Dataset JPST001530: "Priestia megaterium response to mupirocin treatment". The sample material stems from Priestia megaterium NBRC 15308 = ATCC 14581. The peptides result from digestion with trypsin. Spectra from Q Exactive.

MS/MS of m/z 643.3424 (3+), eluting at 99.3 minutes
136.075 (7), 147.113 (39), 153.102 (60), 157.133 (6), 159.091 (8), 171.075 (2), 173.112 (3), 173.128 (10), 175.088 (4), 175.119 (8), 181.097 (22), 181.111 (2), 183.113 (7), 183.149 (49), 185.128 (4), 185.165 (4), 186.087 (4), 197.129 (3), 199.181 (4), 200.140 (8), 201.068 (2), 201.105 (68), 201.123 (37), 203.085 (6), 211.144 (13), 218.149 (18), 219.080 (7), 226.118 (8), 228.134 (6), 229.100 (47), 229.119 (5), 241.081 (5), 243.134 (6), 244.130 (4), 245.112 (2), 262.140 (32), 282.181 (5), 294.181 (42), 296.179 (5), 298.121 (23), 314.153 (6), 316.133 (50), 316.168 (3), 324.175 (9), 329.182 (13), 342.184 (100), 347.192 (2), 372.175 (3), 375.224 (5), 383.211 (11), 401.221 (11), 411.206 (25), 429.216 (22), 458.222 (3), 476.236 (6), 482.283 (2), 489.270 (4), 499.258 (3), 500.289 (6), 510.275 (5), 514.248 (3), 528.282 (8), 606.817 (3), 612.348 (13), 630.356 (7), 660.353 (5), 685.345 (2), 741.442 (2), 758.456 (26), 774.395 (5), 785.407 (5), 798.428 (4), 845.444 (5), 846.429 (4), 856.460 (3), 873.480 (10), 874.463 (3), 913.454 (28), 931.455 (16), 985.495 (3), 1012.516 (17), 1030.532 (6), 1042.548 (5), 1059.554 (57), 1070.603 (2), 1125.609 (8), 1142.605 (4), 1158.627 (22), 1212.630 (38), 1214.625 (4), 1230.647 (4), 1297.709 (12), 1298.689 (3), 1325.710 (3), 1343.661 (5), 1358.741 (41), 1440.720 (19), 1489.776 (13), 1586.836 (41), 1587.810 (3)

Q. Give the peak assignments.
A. 147.11 = y1 | 159.09 = imm W | 173.13 = int(SL-CO) | 183.11 = int(SL-H2O) | 183.15 = int(PI-CO) | 200.14 = int(LN-CO) | 201.07 = int(MS-H2O) | 201.11 = a2 | 201.12 = int(SL) | 211.14 = int(PI) | 219.08 = int(MS) | 228.13 = int(LN) | 229.10 = b2 | 229.12 = int(ID) | 244.13 = y2-H2O | 245.11 = y2-NH3 | 262.14 = y2 | 298.12 = int(PMS-H2O) | 316.13 = int(PMS) | 324.18 = b3-H2O | 342.18 = b3 | 375.22 = y3 | 429.22 = int(IPMS) | 489.27 = y4 | 528.28 = int(PMSLV) | 758.46 = y6 | 785.41 = y13-NH3(2+) | 856.46 = y7-NH3 | 873.48 = y7 | 1059.55 = y8 | 1158.63 = y9 | 1358.74 = y11 | 1489.78 = y12 | 1586.84 = y13

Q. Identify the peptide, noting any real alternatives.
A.
1. MPIPMSLVWDRLNIDK | 99%

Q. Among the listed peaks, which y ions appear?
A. y1, y2, y3, y4, y6, y7, y8, y9, y11, y12 and y13.

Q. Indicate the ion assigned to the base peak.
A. Peak at m/z 342.184, assigned b3: the first 3 residues (MPI), charge 1+.

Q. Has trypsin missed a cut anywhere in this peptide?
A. The number of missed sites is 1: after R11.